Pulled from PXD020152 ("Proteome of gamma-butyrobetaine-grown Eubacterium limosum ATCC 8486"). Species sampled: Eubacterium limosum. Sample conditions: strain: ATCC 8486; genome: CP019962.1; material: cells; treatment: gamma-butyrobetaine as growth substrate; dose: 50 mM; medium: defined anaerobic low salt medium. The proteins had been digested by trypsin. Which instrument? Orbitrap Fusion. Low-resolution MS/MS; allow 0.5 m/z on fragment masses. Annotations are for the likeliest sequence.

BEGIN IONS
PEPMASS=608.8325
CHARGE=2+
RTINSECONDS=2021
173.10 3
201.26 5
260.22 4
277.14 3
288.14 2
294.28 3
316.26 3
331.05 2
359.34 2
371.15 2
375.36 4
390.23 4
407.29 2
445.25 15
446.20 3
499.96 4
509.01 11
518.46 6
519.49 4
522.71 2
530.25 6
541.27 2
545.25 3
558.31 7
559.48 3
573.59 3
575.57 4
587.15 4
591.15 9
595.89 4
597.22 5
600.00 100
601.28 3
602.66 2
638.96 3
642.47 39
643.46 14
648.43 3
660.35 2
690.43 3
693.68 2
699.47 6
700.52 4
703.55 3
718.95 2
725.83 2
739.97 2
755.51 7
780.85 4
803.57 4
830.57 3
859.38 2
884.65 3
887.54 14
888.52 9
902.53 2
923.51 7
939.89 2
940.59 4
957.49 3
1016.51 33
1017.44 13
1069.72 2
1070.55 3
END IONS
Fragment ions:
260.22: y2
375.36: y3
642.47: y6
755.51: y7
884.65: y8
957.49: b9
316.26: b3-NH3
445.25: b4-NH3
558.31: b5-NH3
940.59: b9-NH3
600.00: parent-H2O(2+)
446.20: b4-NH3 M+1
559.48: b5-NH3 M+1
643.46: y6 M+1
Candidates, best first:
* QGFEIPGIDLK (99%)
Mods: none
Formula: C56H89N13O17
Calculated monoisotopic mass: 1215.6499 Da
Precursor error: +0.4 ppm
Bond coverage: 5 of 10
Residues the ladder does not order: Q1-F3, P6-I8, L10-K11